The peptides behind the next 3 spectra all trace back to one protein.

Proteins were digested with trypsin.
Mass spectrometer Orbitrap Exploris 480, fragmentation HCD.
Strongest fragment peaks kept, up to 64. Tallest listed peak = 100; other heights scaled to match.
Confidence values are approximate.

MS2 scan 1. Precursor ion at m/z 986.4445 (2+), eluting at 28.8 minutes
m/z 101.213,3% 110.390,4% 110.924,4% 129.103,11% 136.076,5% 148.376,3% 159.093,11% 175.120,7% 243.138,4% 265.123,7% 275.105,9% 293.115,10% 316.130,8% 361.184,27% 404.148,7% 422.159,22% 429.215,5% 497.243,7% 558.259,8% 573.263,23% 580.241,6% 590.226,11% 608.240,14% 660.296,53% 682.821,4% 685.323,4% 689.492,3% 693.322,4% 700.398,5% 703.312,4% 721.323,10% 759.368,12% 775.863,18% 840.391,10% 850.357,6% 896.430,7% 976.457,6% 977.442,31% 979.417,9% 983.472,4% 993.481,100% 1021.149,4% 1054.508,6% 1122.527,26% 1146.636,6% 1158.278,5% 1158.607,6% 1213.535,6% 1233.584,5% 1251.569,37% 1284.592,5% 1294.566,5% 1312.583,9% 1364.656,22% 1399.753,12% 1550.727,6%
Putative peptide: EYEWLEEPHVSPDGER
Confidence: confident, 99%
Runners-up: none close
Interpreted peaks:
175.120	y1
361.184	y3
573.263	y5
660.296	y6
759.368	y7
896.430	y8
993.481	y9
497.243	y9 2+
1122.527	y10
1251.569	y11
1364.656	y12
682.821	y12 2+
1550.727	y13
775.863	y13 2+
840.391	y14 2+
293.115	b2
422.159	b3
608.240	b4
721.323	b5
850.357	b6
979.417	b7
1213.535	b9
1312.583	b10
976.457	y9-NH3
275.105	b2-H2O
404.148	b3-H2O
590.226	b4-H2O
703.312	b5-H2O
1294.566	b10-H2O
265.123	a2
580.241	a4
1284.592	a10
977.442	precursor-H2O 2+
243.138	internal LE
316.130	internal EW
429.215	internal EWL
558.259	internal EWLE
136.076	Y immonium
159.093	W immonium

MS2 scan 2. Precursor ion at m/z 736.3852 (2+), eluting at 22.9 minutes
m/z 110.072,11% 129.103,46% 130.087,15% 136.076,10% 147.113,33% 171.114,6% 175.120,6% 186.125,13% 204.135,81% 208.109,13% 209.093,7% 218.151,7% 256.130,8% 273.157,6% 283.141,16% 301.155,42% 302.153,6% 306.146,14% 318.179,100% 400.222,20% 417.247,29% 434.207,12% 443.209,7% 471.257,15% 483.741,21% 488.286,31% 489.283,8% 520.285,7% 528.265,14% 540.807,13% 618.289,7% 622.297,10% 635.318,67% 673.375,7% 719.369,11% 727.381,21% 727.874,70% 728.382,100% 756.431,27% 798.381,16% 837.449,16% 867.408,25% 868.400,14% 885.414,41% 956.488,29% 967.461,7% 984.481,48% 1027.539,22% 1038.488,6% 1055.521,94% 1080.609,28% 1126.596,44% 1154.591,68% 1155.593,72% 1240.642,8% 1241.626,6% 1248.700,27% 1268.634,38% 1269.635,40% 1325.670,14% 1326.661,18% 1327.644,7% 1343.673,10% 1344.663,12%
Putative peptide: RSLYDYSVAVNGK
Confidence: confident, 99%
Runners-up: none close
Interpreted peaks:
147.113	y1
204.135	y2
318.179	y3
417.247	y4
488.286	y5
837.449	y8
520.285	b4
635.318	b5
798.381	b6
885.414	b7
443.209	b7 2+
984.481	b8
1055.521	b9
528.265	b9 2+
1154.591	b10
1268.634	b11
129.103	y1-H2O
130.087	y1-NH3
186.125	y2-H2O
301.155	y3-NH3
400.222	y4-NH3
471.257	y5-NH3
618.289	b5-NH3
867.408	b7-H2O
434.207	b7-H2O 2+
967.461	b8-NH3
483.741	b8-H2O 2+
1038.488	b9-NH3
956.488	a8
1126.596	a10
1240.642	a11
727.381	precursor-H2O 2+
727.874	precursor-NH3 2+
171.114	internal VA
136.076	Y immonium
728.382	precursor-NH3 2+ 13C
1155.593	b10 13C
1269.635	b11 13C

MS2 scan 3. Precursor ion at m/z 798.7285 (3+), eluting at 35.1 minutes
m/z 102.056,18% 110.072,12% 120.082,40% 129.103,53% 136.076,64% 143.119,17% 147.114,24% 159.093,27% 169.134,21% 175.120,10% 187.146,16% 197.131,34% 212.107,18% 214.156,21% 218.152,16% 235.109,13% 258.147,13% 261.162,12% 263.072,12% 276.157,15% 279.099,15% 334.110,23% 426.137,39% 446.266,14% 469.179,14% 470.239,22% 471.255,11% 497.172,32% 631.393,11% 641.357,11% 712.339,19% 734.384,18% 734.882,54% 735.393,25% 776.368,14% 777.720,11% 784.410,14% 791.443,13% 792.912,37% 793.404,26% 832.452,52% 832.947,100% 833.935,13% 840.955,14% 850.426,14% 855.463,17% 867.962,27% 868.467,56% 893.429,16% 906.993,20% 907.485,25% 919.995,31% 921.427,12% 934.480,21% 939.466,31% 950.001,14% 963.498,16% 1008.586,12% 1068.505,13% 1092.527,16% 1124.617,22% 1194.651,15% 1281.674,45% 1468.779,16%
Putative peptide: YDM[+15.9949]AYAPVWSADGAHLALAVEK
Confidence: confident, 99%
Runners-up: none close
Interpreted peaks:
147.114	y1
276.157	y2
446.266	y4
1008.586	y10
1194.651	y12
1281.674	y13
734.384	y14 2+
832.452	y16 2+
867.962	y17 2+
279.099	b2
426.137	b3
497.172	b4
129.103	y1-H2O
258.147	y2-H2O
469.179	a4
334.110	internal DM[+15.9949]A
470.239	internal PVWS
102.056	E immonium
110.072	H immonium
136.076	Y immonium
159.093	W immonium
832.947	y16 2+ 13C
868.467	y17 2+ 13C

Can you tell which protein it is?
WD40 repeat domain-containing protein (C3Y92_01870, A0A4P6HH29, Solidesulfovibrio carbinolicus).

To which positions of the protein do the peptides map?
EYEWLEEPHVSPDGER (26-41), RSLYDYSVAVNGK (212-224), YDMAYAPVWSADGAHLALAVEK (347-368).

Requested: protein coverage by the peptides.
51 out of 422 residues (12%).